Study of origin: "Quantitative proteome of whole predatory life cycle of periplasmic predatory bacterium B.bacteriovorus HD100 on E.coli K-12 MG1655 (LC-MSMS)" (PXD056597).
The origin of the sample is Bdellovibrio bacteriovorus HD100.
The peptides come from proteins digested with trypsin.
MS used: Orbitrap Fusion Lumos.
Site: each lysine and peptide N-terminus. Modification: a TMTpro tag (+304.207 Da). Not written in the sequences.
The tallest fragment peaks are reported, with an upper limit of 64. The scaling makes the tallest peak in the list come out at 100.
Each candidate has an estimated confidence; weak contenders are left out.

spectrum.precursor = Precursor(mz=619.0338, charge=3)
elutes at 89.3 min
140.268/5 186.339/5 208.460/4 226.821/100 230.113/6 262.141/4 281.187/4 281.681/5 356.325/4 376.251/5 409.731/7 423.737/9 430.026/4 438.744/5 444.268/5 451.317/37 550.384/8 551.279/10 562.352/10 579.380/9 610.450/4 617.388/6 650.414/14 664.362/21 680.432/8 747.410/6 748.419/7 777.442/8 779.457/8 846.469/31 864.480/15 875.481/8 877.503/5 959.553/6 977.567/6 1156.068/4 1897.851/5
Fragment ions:
ion	m/z
y1	451.317
y2	579.380
y3	650.414
y4	779.457
b2	551.279
b3	664.362
b4	777.442
b5	864.480
b6	977.567
y2-NH3	562.352
y2-NH3++	281.681
b5-H2O	846.469
b6-H2O	959.553
Hits: {"MDLLSLVEAQK": 0.99}
Modified residues: only the fixed ones
Chemical formula: C70[13C]14H145N15[15N]4O24S
Theoretical neutral mass: 1854.0782 Da
Precursor error: +0.8 ppm
Bond coverage: 9 of 10
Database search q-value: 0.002
Protein match: Uncharacterized protein (Bd0785, Q6MPR0)
Species: Bdellovibrio bacteriovorus
Order not shown by the fragments: M1-D2